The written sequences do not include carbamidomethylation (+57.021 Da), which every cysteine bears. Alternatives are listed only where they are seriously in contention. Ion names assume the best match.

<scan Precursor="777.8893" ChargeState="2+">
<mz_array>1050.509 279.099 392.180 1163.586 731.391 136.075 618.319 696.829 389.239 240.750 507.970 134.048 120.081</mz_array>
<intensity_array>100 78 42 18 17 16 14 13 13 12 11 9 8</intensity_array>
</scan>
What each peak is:
  136.075 imm Y
  279.099 b2
  389.239 y3
  392.180 b3
  731.391 y6
  1050.509 y9
  1163.586 y10
Peptide: YDLLSTMINDLEK
Certainty: 99%
Theoretical neutral mass: 1553.7647 Da | Cleavages seen: 5 of 12 | Protein: Protein PTCD3 homolog, mitochondrial-like (LOC113508484, A0A7E5X4M0)

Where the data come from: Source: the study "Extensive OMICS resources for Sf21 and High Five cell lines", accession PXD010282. Species listed for the study: Spodoptera frugiperda and Trichoplusia ni. The sample: strain: High Five; material: cells; extract: tryptic peptides, high pH reversed-phase prefractionated; method: MaxQuant Andromeda peak list, HCD FTMS. Digestion protease: trypsin. Fragment peaks have been charge-reduced to 1+ wherever their charge could be determined.